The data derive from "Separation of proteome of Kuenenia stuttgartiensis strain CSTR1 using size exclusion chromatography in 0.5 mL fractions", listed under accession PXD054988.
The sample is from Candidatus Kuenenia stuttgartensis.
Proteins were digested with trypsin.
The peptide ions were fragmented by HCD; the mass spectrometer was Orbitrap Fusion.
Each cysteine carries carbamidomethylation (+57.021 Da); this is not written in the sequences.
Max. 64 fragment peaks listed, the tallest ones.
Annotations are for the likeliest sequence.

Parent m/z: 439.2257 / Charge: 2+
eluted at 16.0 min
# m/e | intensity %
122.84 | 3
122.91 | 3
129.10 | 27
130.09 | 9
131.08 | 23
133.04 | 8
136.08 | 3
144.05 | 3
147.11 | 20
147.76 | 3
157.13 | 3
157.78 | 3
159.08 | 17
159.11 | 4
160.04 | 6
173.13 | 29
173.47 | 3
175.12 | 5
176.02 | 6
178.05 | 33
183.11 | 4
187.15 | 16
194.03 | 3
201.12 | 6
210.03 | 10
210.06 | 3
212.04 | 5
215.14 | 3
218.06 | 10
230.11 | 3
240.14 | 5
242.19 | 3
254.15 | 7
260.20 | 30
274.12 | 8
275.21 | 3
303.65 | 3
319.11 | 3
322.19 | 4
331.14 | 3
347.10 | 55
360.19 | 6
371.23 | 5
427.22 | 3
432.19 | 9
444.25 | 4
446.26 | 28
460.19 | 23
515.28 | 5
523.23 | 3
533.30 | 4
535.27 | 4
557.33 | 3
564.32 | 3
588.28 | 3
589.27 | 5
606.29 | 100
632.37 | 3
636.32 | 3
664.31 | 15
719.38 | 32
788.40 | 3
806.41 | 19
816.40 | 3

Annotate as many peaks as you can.
606.29 y5
347.10 internal-CGE
719.38 y6
260.20 y2
173.13 internal-SI-28
446.26 y4
129.10 y1-18
460.19 internal-ICGE
131.08 a2
147.11 y1
806.41 y7
159.08 b2
218.06 internal-CG
130.09 y1-17
432.19 b4
274.12 internal-IC
133.04 C(cam) immonium
254.15 b3-18
201.12 internal-SI
360.19 y6(2+)
371.23 y3-18
589.27 y5-17
183.11 internal-SI-18
242.19 y2-18
788.40 y7-18
303.65 y5(2+)
588.28 y5-18
331.14 internal-ICG

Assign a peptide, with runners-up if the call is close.
1. ASICGEIK | firm, 99%

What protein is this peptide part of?
Putative aspartate transaminase (KsCSTR_47660, A0A6G7GXV2, Kuenenia stuttgartiensis), residues 366 to 373.

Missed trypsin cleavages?
No, none.

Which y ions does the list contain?
y1, y2, y4, y5, y6 and y7.